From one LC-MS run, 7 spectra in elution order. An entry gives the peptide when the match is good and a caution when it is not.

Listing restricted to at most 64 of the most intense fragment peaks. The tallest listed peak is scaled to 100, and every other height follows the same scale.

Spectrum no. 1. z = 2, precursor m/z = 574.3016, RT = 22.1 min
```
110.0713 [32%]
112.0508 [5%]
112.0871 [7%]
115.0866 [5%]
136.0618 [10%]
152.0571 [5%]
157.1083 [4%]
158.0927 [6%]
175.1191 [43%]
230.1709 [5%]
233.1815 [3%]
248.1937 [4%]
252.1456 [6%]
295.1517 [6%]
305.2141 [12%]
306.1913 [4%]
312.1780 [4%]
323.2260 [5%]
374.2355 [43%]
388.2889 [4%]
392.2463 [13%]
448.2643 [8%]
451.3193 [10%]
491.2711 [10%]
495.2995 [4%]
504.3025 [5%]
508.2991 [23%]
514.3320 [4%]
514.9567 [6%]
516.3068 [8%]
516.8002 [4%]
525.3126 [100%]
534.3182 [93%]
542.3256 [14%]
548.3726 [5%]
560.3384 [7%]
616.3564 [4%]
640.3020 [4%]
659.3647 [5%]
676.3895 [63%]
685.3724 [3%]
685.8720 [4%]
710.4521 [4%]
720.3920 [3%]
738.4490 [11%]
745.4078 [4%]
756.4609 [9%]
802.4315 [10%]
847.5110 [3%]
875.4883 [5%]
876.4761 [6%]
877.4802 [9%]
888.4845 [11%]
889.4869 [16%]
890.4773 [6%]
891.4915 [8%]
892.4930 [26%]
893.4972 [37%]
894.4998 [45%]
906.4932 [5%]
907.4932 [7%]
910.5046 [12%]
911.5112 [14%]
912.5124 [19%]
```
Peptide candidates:
#1 [+304.2071]-S[+79.9663]PAPVHR | 98%
Mods: a TMTpro tag on the N-terminus and phosphorylation on S1; Chemical formula: C41[13C]7H80N13[15N]2O15P; Theoretical neutral mass: 1146.5871 Da; Intensity explained: 39%; Bond coverage: 4 of 6; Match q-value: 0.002; Neutral mass: 1146.589 Da
Explained peaks:
```
110.0713 [32%] <imm(H)>
112.0508 [5%] <unknown>
112.0871 [7%] <imm(R-NH3)>
115.0866 [5%] <unknown>
136.0618 [10%] <unknown>
152.0571 [5%] <unknown>
157.1083 [4%] <y1-H2O>
158.0927 [6%] <y1-NH3>
175.1191 [43%] <y1>
230.1709 [5%] <unknown>
233.1815 [3%] <unknown>
248.1937 [4%] <unknown>
252.1456 [6%] <unknown>
295.1517 [6%] <y2-NH3>
305.2141 [12%] <tag ion>
306.1913 [4%] <unknown>
312.1780 [4%] <y2>
323.2260 [5%] <unknown>
374.2355 [43%] <unknown>
388.2889 [4%] <unknown>
392.2463 [13%] <unknown>
448.2643 [8%] <unknown>
451.3193 [10%] <unknown>
491.2711 [10%] <y4-NH3>
495.2995 [4%] <unknown>
504.3025 [5%] <unknown>
508.2991 [23%] <y4>
514.3320 [4%] <unknown>
514.9567 [6%] <unknown>
516.3068 [8%] <unknown>
516.8002 [4%] <unknown>
525.3126 [100%] <precursor-H3PO4++>
534.3182 [93%] <unknown>
542.3256 [14%] <b3-H3PO4>
548.3726 [5%] <unknown>
560.3384 [7%] <unknown>
616.3564 [4%] <unknown>
640.3020 [4%] <b3>
659.3647 [5%] <y6-NH3>
676.3895 [63%] <y6>
685.3724 [3%] <unknown>
685.8720 [4%] <unknown>
710.4521 [4%] <unknown>
720.3920 [3%] <unknown>
738.4490 [11%] <b5-H3PO4>
745.4078 [4%] <unknown>
756.4609 [9%] <unknown>
802.4315 [10%] <unknown>
847.5110 [3%] <unknown>
875.4883 [5%] <unknown>
876.4761 [6%] <unknown>
877.4802 [9%] <unknown>
888.4845 [11%] <unknown>
889.4869 [16%] <unknown>
890.4773 [6%] <unknown>
891.4915 [8%] <unknown>
892.4930 [26%] <unknown>
893.4972 [37%] <unknown>
894.4998 [45%] <unknown>
906.4932 [5%] <unknown>
907.4932 [7%] <unknown>
910.5046 [12%] <unknown>
911.5112 [14%] <unknown>
912.5124 [19%] <unknown>
```

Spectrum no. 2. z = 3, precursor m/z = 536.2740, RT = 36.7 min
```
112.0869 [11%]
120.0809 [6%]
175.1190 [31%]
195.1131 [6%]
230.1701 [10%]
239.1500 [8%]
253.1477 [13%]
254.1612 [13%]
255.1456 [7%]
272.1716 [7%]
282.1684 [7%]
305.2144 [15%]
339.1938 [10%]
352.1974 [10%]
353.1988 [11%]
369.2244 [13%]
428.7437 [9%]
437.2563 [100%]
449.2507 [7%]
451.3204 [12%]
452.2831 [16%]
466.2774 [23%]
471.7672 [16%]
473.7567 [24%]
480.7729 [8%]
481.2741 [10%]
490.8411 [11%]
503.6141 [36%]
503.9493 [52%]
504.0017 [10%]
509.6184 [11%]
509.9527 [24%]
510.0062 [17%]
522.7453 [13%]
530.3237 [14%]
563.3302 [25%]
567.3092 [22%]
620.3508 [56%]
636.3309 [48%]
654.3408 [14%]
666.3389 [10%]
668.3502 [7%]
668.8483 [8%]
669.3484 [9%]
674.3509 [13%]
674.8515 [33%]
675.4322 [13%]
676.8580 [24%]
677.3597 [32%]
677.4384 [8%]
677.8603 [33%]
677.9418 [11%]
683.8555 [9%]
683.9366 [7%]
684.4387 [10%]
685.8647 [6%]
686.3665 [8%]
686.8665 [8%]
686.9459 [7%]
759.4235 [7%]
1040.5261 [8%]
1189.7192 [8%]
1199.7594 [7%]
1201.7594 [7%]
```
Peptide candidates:
#1 [+304.2071]-FDS[+79.9663]PRGPPPPR | 99%
Mods: a TMTpro tag on the N-terminus and phosphorylation on S3; Chemical formula: C63[13C]7H109N18[15N]2O21P; Theoretical neutral mass: 1605.7989 Da; Intensity explained: 55%; Bond coverage: 9 of 10; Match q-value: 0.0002; Neutral mass: 1605.800 Da
Explained peaks:
```
112.0869 [11%] <imm(R-NH3)>
120.0809 [6%] <imm(F)>
175.1190 [31%] <y1>
195.1131 [6%] <internal PP>
230.1701 [10%] <unknown>
239.1500 [8%] <unknown>
253.1477 [13%] <unknown>
254.1612 [13%] <y2-H2O>
255.1456 [7%] <y2-NH3>
272.1716 [7%] <y2>
282.1684 [7%] <y5++>
305.2144 [15%] <tag ion>
339.1938 [10%] <unknown>
352.1974 [10%] <y3-NH3>
353.1988 [11%] <unknown>
369.2244 [13%] <y3>
428.7437 [9%] <y8-NH3++>
437.2563 [100%] <y8++>
449.2507 [7%] <y4-NH3>
451.3204 [12%] <unknown>
452.2831 [16%] <b1>
466.2774 [23%] <y4>
471.7672 [16%] <y9-H3PO4++>
473.7567 [24%] <b6-H3PO4++>
480.7729 [8%] <unknown>
481.2741 [10%] <unknown>
490.8411 [11%] <unknown>
503.6141 [36%] <precursor-H3PO4+++>
503.9493 [52%] <precursor-H3PO4+++ isotope>
504.0017 [10%] <unknown>
509.6184 [11%] <unknown>
509.9527 [24%] <unknown>
510.0062 [17%] <unknown>
522.7453 [13%] <b6++>
530.3237 [14%] <unknown>
563.3302 [25%] <y5>
567.3092 [22%] <b2>
620.3508 [56%] <y6>
636.3309 [48%] <b3-H3PO4>
654.3408 [14%] <unknown>
666.3389 [10%] <unknown>
668.3502 [7%] <unknown>
668.8483 [8%] <unknown>
669.3484 [9%] <unknown>
674.3509 [13%] <unknown>
674.8515 [33%] <unknown>
675.4322 [13%] <unknown>
676.8580 [24%] <unknown>
677.3597 [32%] <unknown>
677.4384 [8%] <unknown>
677.8603 [33%] <unknown>
677.9418 [11%] <unknown>
683.8555 [9%] <unknown>
683.9366 [7%] <unknown>
684.4387 [10%] <unknown>
685.8647 [6%] <unknown>
686.3665 [8%] <unknown>
686.8665 [8%] <unknown>
686.9459 [7%] <unknown>
759.4235 [7%] <y7-NH3>
1040.5261 [8%] <unknown>
1189.7192 [8%] <unknown>
1199.7594 [7%] <unknown>
1201.7594 [7%] <unknown>
```

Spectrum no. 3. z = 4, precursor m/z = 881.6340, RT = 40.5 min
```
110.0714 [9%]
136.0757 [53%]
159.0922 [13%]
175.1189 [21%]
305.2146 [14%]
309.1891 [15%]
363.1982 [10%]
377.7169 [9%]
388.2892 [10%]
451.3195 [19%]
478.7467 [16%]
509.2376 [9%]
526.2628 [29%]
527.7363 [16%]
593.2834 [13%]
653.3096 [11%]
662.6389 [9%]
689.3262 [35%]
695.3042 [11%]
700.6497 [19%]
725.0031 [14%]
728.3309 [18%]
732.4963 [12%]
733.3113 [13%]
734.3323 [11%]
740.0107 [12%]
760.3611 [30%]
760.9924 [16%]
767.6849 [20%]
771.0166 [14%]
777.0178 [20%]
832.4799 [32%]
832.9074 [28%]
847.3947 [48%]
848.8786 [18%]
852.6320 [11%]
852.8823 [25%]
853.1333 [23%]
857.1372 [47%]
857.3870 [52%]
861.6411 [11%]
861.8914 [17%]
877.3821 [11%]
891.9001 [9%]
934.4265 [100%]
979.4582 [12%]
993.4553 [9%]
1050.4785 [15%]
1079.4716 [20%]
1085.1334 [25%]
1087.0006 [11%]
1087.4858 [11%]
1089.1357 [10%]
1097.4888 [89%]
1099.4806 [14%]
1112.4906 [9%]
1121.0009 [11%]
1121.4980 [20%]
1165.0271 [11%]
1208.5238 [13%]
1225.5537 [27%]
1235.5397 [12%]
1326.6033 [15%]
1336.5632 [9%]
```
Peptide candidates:
#1 [+304.2071]-S[+79.9663]RSHSDNDRPNC[+57.0215]SWNTQYSSAYYTSR | 80%
#2 [+304.2071]-SRS[+79.9663]HSDNDRPNC[+57.0215]SWNTQYSSAYYTSR | 20%
Neutral mass: 3522.507 Da
Explained peaks for the first candidate:
```
110.0714 [9%] <imm(H)>
136.0757 [53%] <imm(Y)>
159.0922 [13%] <imm(W)>
175.1189 [21%] <y1>
305.2146 [14%] <tag ion>
309.1891 [15%] <b3-H3PO4++>
363.1982 [10%] <y3>
377.7169 [9%] <b4-H3PO4++>
388.2892 [10%] <unknown>
451.3195 [19%] <unknown>
478.7467 [16%] <b6-H3PO4++>
509.2376 [9%] <y4-NH3>
526.2628 [29%] <y4>
527.7363 [16%] <b6++>
593.2834 [13%] <b8-H3PO4++>
653.3096 [11%] <unknown>
662.6389 [9%] <unknown>
689.3262 [35%] <y5>
695.3042 [11%] <b14+++>
700.6497 [19%] <unknown>
725.0031 [14%] <unknown>
728.3309 [18%] <unknown>
732.4963 [12%] <unknown>
733.3113 [13%] <b15+++>
734.3323 [11%] <unknown>
740.0107 [12%] <unknown>
760.3611 [30%] <y6>
760.9924 [16%] <unknown>
767.6849 [20%] <unknown>
771.0166 [14%] <unknown>
777.0178 [20%] <unknown>
832.4799 [32%] <unknown>
832.9074 [28%] <unknown>
847.3947 [48%] <y7>
848.8786 [18%] <y14-NH3++>
852.6320 [11%] <unknown>
852.8823 [25%] <unknown>
853.1333 [23%] <unknown>
857.1372 [47%] <precursor-H3PO4++++>
857.3870 [52%] <y14++>
861.6411 [11%] <unknown>
861.8914 [17%] <unknown>
877.3821 [11%] <precursor-NH3++++>
891.9001 [9%] <unknown>
934.4265 [100%] <y8>
979.4582 [12%] <unknown>
993.4553 [9%] <b14-H3PO4++>
1050.4785 [15%] <b15-H3PO4++>
1079.4716 [20%] <y9-H2O>
1085.1334 [25%] <unknown>
1087.0006 [11%] <unknown>
1087.4858 [11%] <unknown>
1089.1357 [10%] <unknown>
1097.4888 [89%] <y9>
1099.4806 [14%] <b15++>
1112.4906 [9%] <y18-NH3++>
1121.0009 [11%] <y18++>
1121.4980 [20%] <y18++ isotope>
1165.0271 [11%] <b17-H3PO4++>
1208.5238 [13%] <y10-NH3>
1225.5537 [27%] <y10>
1235.5397 [12%] <y20++>
1326.6033 [15%] <y11>
1336.5632 [9%] <y22++>
```

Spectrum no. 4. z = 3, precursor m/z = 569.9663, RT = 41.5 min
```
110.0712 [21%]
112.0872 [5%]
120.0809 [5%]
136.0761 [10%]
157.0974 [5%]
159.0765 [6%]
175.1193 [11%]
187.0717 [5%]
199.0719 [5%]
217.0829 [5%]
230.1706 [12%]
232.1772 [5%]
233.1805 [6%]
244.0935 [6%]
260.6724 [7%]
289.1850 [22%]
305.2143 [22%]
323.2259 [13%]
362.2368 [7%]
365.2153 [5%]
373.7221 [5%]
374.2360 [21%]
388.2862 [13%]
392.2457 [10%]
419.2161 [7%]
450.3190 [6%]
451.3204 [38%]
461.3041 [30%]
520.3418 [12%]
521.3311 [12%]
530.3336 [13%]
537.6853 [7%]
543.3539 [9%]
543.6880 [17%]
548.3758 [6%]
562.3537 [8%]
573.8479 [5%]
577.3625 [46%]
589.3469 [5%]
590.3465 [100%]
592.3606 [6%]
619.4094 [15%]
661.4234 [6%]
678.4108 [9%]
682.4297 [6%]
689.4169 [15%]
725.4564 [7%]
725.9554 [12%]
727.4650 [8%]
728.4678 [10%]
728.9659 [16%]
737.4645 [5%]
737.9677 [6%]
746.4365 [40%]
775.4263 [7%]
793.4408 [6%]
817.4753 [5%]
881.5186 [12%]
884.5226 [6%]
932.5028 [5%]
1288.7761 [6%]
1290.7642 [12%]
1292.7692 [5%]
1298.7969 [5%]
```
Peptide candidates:
#1 [+304.2071]-GVEVGADTGS[+79.9663]K[+304.2071] | 99%
Mods: a TMTpro tag on the N-terminus, phosphorylation on S10 and a TMTpro tag on K11; Chemical formula: C57[13C]14H121N14[15N]4O27P; Theoretical neutral mass: 1706.8737 Da; Intensity explained: 52%; Bond coverage: 8 of 10; Neutral mass: 1706.877 Da
Explained peaks:
```
110.0712 [21%] <unknown>
112.0872 [5%] <unknown>
120.0809 [5%] <unknown>
136.0761 [10%] <unknown>
157.0974 [5%] <internal VG>
159.0765 [6%] <internal TG>
175.1193 [11%] <unknown>
187.0717 [5%] <internal AD>
199.0719 [5%] <internal DT-H2O>
217.0829 [5%] <internal DT>
230.1706 [12%] <unknown>
232.1772 [5%] <unknown>
233.1805 [6%] <unknown>
244.0935 [6%] <internal GAD>
260.6724 [7%] <y2-H3PO4++>
289.1850 [22%] <y3-H3PO4++>
305.2143 [22%] <tag ion>
323.2259 [13%] <unknown>
362.2368 [7%] <b1>
365.2153 [5%] <unknown>
373.7221 [5%] <unknown>
374.2360 [21%] <unknown>
388.2862 [13%] <unknown>
392.2457 [10%] <unknown>
419.2161 [7%] <unknown>
450.3190 [6%] <unknown>
451.3204 [38%] <y1>
461.3041 [30%] <b2>
520.3418 [12%] <y2-H3PO4>
521.3311 [12%] <unknown>
530.3336 [13%] <unknown>
537.6853 [7%] <unknown>
543.3539 [9%] <unknown>
543.6880 [17%] <unknown>
548.3758 [6%] <unknown>
562.3537 [8%] <a3>
573.8479 [5%] <unknown>
577.3625 [46%] <y3-H3PO4>
589.3469 [5%] <unknown>
590.3465 [100%] <b3>
592.3606 [6%] <unknown>
619.4094 [15%] <unknown>
661.4234 [6%] <a4>
678.4108 [9%] <y4-H3PO4>
682.4297 [6%] <unknown>
689.4169 [15%] <b4>
725.4564 [7%] <unknown>
725.9554 [12%] <unknown>
727.4650 [8%] <unknown>
728.4678 [10%] <unknown>
728.9659 [16%] <unknown>
737.4645 [5%] <unknown>
737.9677 [6%] <unknown>
746.4365 [40%] <b5>
775.4263 [7%] <unknown>
793.4408 [6%] <y5-H3PO4>
817.4753 [5%] <b6>
881.5186 [12%] <unknown>
884.5226 [6%] <unknown>
932.5028 [5%] <b7>
1288.7761 [6%] <unknown>
1290.7642 [12%] <unknown>
1292.7692 [5%] <unknown>
1298.7969 [5%] <unknown>
```

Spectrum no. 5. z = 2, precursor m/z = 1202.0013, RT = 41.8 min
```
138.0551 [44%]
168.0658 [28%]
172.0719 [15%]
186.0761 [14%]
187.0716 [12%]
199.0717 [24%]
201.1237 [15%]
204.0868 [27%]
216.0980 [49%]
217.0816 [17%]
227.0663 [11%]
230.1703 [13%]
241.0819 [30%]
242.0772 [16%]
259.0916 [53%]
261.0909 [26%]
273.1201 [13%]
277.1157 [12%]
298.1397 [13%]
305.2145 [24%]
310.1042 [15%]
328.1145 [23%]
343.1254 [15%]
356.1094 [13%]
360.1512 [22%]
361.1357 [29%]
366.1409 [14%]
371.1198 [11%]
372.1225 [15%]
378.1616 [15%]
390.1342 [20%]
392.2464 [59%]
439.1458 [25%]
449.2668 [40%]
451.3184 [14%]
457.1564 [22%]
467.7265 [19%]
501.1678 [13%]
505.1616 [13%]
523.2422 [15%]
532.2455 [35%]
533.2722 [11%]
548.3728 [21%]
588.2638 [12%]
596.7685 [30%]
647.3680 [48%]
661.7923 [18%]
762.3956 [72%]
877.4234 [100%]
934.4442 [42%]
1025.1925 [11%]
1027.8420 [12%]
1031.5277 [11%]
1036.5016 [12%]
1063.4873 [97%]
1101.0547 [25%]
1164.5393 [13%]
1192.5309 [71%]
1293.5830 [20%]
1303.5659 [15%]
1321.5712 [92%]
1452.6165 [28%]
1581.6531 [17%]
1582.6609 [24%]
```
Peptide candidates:
#1 [+304.2071]-SGPTDDGEEEMEEDTVTNGS | 99%
Mods: a TMTpro tag on the N-terminus; Chemical formula: C88[13C]7H148N22[15N]2O46S; Theoretical neutral mass: 2401.9876 Da; Intensity explained: 67%; Bond coverage: 13 of 19; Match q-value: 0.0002; Neutral mass: 2401.988 Da
Explained peaks:
```
138.0551 [44%] <unknown>
168.0658 [28%] <unknown>
172.0719 [15%] <internal NG>
186.0761 [14%] <unknown>
187.0716 [12%] <internal GE>
199.0717 [24%] <internal TD-H2O>
201.1237 [15%] <internal TV>
204.0868 [27%] <unknown>
216.0980 [49%] <internal TN>
217.0816 [17%] <internal TD>
227.0663 [11%] <unknown>
230.1703 [13%] <unknown>
241.0819 [30%] <internal EE-H2O>
242.0772 [16%] <unknown>
259.0916 [53%] <internal EE>
261.0909 [26%] <internal EM>
273.1201 [13%] <internal TNG>
277.1157 [12%] <y3>
298.1397 [13%] <unknown>
305.2145 [24%] <tag ion>
310.1042 [15%] <unknown>
328.1145 [23%] <unknown>
343.1254 [15%] <unknown>
356.1094 [13%] <unknown>
360.1512 [22%] <y4-H2O>
361.1357 [29%] <y4-NH3>
366.1409 [14%] <unknown>
371.1198 [11%] <unknown>
372.1225 [15%] <internal EEM-H2O>
378.1616 [15%] <y4>
390.1342 [20%] <internal EEM>
392.2464 [59%] <b1>
439.1458 [25%] <unknown>
449.2668 [40%] <b2>
451.3184 [14%] <unknown>
457.1564 [22%] <unknown>
467.7265 [19%] <unknown>
501.1678 [13%] <unknown>
505.1616 [13%] <internal MEED>
523.2422 [15%] <unknown>
532.2455 [35%] <unknown>
533.2722 [11%] <unknown>
548.3728 [21%] <unknown>
588.2638 [12%] <unknown>
596.7685 [30%] <unknown>
647.3680 [48%] <b4>
661.7923 [18%] <unknown>
762.3956 [72%] <b5>
877.4234 [100%] <b6>
934.4442 [42%] <b7>
1025.1925 [11%] <unknown>
1027.8420 [12%] <unknown>
1031.5277 [11%] <unknown>
1036.5016 [12%] <unknown>
1063.4873 [97%] <b8>
1101.0547 [25%] <unknown>
1164.5393 [13%] <a9>
1192.5309 [71%] <b9>
1293.5830 [20%] <a10>
1303.5659 [15%] <b10-H2O>
1321.5712 [92%] <b10>
1452.6165 [28%] <b11>
1581.6531 [17%] <b12>
1582.6609 [24%] <b12 isotope>
```

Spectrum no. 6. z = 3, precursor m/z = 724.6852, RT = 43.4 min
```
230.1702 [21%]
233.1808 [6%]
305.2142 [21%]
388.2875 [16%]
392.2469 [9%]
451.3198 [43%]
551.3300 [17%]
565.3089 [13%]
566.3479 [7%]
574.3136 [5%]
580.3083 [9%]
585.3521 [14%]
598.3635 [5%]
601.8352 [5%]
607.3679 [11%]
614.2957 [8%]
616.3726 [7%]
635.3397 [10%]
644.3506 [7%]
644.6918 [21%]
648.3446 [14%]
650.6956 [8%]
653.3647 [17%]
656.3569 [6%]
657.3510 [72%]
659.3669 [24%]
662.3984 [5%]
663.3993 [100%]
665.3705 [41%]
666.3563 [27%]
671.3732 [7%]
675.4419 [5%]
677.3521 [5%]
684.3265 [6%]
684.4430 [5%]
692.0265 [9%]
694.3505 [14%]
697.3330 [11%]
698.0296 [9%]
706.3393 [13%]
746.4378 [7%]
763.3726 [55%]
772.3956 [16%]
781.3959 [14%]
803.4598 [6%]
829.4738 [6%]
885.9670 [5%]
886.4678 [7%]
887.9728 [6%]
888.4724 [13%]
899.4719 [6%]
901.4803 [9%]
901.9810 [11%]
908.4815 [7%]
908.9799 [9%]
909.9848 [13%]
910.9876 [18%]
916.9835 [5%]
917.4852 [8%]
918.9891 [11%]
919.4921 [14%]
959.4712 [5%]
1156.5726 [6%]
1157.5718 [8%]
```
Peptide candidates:
#1 [+304.2071]-SGMNS[+79.9663]PLRTT[+79.9663]PDK[+304.2071] | 90%
#2 [+304.2071]-SGMNS[+79.9663]PLRT[+79.9663]TPDK[+304.2071] | 10%
Mods: a TMTpro tag on the N-terminus, phosphorylation on S5, phosphorylation on T10 and a TMTpro tag on K13; Chemical formula: C73[13C]14H150N20[15N]4O33P2S; Theoretical neutral mass: 2171.0344 Da; Intensity explained: 38%; Bond coverage: 8 of 12; Neutral mass: 2171.034 Da
Explained peaks for the first candidate:
```
230.1702 [21%] <unknown>
233.1808 [6%] <unknown>
305.2142 [21%] <tag ion>
388.2875 [16%] <unknown>
392.2469 [9%] <b1>
451.3198 [43%] <y1>
551.3300 [17%] <unknown>
565.3089 [13%] <b8-H3PO4++>
566.3479 [7%] <y2>
574.3136 [5%] <unknown>
580.3083 [9%] <b3>
585.3521 [14%] <unknown>
598.3635 [5%] <unknown>
601.8352 [5%] <unknown>
607.3679 [11%] <y8-H3PO4++>
614.2957 [8%] <b8++>
616.3726 [7%] <unknown>
635.3397 [10%] <unknown>
644.3506 [7%] <unknown>
644.6918 [21%] <unknown>
648.3446 [14%] <unknown>
650.6956 [8%] <unknown>
653.3647 [17%] <unknown>
656.3569 [6%] <y8++>
657.3510 [72%] <unknown>
659.3669 [24%] <unknown>
662.3984 [5%] <unknown>
663.3993 [100%] <y3>
665.3705 [41%] <unknown>
666.3563 [27%] <a4>
671.3732 [7%] <unknown>
675.4419 [5%] <unknown>
677.3521 [5%] <unknown>
684.3265 [6%] <unknown>
684.4430 [5%] <unknown>
692.0265 [9%] <precursor-H3PO4+++>
694.3505 [14%] <b4>
697.3330 [11%] <unknown>
698.0296 [9%] <unknown>
706.3393 [13%] <b10-H3PO4++>
746.4378 [7%] <y4-H3PO4>
763.3726 [55%] <b5-H3PO4>
772.3956 [16%] <unknown>
781.3959 [14%] <unknown>
803.4598 [6%] <unknown>
829.4738 [6%] <unknown>
885.9670 [5%] <unknown>
886.4678 [7%] <unknown>
887.9728 [6%] <unknown>
888.4724 [13%] <unknown>
899.4719 [6%] <unknown>
901.4803 [9%] <unknown>
901.9810 [11%] <unknown>
908.4815 [7%] <unknown>
908.9799 [9%] <unknown>
909.9848 [13%] <unknown>
910.9876 [18%] <unknown>
916.9835 [5%] <unknown>
917.4852 [8%] <unknown>
918.9891 [11%] <unknown>
919.4921 [14%] <unknown>
959.4712 [5%] <unknown>
1156.5726 [6%] <unknown>
1157.5718 [8%] <unknown>
```

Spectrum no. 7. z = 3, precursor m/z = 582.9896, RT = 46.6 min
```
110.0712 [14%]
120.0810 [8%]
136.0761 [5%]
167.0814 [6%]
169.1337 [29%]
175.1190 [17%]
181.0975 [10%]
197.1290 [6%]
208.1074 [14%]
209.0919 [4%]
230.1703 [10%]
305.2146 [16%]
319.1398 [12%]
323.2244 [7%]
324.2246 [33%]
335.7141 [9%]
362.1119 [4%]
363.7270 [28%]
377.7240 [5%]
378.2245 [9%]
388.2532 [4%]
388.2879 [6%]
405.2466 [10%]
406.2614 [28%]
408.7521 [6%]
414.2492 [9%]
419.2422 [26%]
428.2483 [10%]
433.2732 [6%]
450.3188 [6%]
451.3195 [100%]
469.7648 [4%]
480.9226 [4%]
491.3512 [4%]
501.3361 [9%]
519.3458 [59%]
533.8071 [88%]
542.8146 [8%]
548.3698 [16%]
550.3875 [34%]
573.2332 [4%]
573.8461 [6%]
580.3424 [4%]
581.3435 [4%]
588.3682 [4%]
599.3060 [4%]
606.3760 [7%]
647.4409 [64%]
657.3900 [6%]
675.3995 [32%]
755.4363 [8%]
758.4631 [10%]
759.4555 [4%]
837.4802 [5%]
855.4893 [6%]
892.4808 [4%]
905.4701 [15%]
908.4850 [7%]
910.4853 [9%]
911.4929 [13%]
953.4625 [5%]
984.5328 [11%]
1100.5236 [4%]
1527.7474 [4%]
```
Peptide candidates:
#1 [+304.2071]-TLSS[+79.9663]PTEPVK[+304.2071] | 98%
Mods: a TMTpro tag on the N-terminus, phosphorylation on S4 and a TMTpro tag on K10; Chemical formula: C62[13C]14H130N13[15N]4O26P; Theoretical neutral mass: 1745.9462 Da; Intensity explained: 48%; Bond coverage: 6 of 9; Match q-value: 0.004; Neutral mass: 1745.947 Da
Explained peaks:
```
110.0712 [14%] <unknown>
120.0810 [8%] <unknown>
136.0761 [5%] <unknown>
167.0814 [6%] <unknown>
169.1337 [29%] <internal PV-CO>
175.1190 [17%] <unknown>
181.0975 [10%] <unknown>
197.1290 [6%] <internal PV>
208.1074 [14%] <unknown>
209.0919 [4%] <unknown>
230.1703 [10%] <unknown>
305.2146 [16%] <tag ion>
319.1398 [12%] <unknown>
323.2244 [7%] <unknown>
324.2246 [33%] <y3++>
335.7141 [9%] <unknown>
362.1119 [4%] <unknown>
363.7270 [28%] <unknown>
377.7240 [5%] <unknown>
378.2245 [9%] <unknown>
388.2532 [4%] <unknown>
388.2879 [6%] <unknown>
405.2466 [10%] <unknown>
406.2614 [28%] <b1>
408.7521 [6%] <unknown>
414.2492 [9%] <unknown>
419.2422 [26%] <unknown>
428.2483 [10%] <unknown>
433.2732 [6%] <unknown>
450.3188 [6%] <unknown>
451.3195 [100%] <y1>
469.7648 [4%] <unknown>
480.9226 [4%] <unknown>
491.3512 [4%] <a2>
501.3361 [9%] <b2-H2O>
519.3458 [59%] <b2>
533.8071 [88%] <unknown>
542.8146 [8%] <unknown>
548.3698 [16%] <unknown>
550.3875 [34%] <y2>
573.2332 [4%] <unknown>
573.8461 [6%] <unknown>
580.3424 [4%] <unknown>
581.3435 [4%] <unknown>
588.3682 [4%] <b3-H2O>
599.3060 [4%] <unknown>
606.3760 [7%] <b3>
647.4409 [64%] <y3>
657.3900 [6%] <unknown>
675.3995 [32%] <b4-H3PO4>
755.4363 [8%] <unknown>
758.4631 [10%] <unknown>
759.4555 [4%] <y4-NH3>
837.4802 [5%] <unknown>
855.4893 [6%] <unknown>
892.4808 [4%] <unknown>
905.4701 [15%] <unknown>
908.4850 [7%] <unknown>
910.4853 [9%] <unknown>
911.4929 [13%] <unknown>
953.4625 [5%] <b6-H2O>
984.5328 [11%] <unknown>
1100.5236 [4%] <b7>
1527.7474 [4%] <unknown>
```

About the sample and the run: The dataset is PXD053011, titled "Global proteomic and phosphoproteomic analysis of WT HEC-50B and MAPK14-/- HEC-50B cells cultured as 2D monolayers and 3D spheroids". The specimen is from Homo sapiens. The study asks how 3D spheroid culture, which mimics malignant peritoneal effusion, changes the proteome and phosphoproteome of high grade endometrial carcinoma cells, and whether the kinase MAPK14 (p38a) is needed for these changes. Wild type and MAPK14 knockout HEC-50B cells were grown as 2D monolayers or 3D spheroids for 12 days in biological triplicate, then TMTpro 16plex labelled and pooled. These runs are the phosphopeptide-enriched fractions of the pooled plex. Sample details: strain: HEC-50B; material: cells; time: 12 days culture; extract: phosphopeptides (Fe-NTA enrichment); mixed conditions: wild type and MAPK14 knockout, 2D monolayer and 3D spheroid; fraction: 1. The protein sample was treated with trypsin for digestion. Which instrument and fragmentation? Orbitrap Exploris 480 and HCD.